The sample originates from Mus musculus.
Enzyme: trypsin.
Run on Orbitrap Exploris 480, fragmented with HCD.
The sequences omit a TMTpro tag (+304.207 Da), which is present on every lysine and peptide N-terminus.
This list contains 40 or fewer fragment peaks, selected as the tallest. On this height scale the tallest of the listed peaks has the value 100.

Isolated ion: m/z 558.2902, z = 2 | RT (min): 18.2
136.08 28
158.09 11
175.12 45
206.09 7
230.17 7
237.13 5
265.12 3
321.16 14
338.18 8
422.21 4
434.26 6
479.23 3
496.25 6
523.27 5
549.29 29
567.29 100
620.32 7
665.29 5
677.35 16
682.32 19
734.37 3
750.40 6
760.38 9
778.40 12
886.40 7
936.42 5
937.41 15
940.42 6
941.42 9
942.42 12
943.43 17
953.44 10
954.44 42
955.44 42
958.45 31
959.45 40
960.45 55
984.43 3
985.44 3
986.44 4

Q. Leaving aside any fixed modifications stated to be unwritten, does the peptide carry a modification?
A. No, none to report.

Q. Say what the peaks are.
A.
175.12,y1 +R
338.18,y2 +Y
496.25,y4 +GT
567.29,y5 +A
682.32,y6 +D
434.26,b1 +E
549.29,b2 +D
620.32,b3 +A
677.35,b4 +G
778.40,b5 +T
158.09,y1-NH3
321.16,y2-NH3
422.21,y3-NH3
479.23,y4-NH3
665.29,y6-NH3
760.38,b5-H2O
750.40,a5
237.13,internal TY-CO
265.12,internal TY
136.08,imm(Y)

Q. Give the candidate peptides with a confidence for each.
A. EDAGTYR (prob. 0.99)

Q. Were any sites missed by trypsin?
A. None present.

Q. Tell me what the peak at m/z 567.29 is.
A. At m/z 567.29 the ion is y5, which denotes the last 5 residues (AGTYR), charge 1+.

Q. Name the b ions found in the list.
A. b1, b2, b3, b4 and b5.